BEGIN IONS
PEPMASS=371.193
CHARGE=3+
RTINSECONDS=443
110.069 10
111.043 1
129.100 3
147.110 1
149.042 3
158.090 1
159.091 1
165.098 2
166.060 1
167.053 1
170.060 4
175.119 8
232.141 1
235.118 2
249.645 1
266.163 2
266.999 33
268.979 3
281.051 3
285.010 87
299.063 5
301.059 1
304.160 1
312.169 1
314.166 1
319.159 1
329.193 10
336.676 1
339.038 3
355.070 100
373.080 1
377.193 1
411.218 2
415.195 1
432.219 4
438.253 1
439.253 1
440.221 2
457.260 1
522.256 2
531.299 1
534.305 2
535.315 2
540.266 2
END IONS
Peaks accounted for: 175.119 y1 +R | 232.141 y2 +G | 329.193 y3 +P | 165.098 y3^2 | 457.260 y4 +Q | 266.163 b2 +HK | 158.090 y1-17 | 312.169 y3-17 | 440.221 y4-17 | 415.195 y7-17^2 | 411.218 b3-18 | 319.159 b5-18^2 | 110.069 imm. H
Interpretation: HKYPEQPGR, 90%
Formula: C49H74N16O14
Calculated mass: 1110.5570 Da
Backbone bonds with an ion: 5 of 8

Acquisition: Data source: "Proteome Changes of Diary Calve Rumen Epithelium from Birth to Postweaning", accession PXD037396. Sample origin: Bos taurus. The sample: strain: Holstein; material: rumen epithelium. Protease used: trypsin. Fragmentation was carried out by HCD, with Q Exactive HF as the instrument.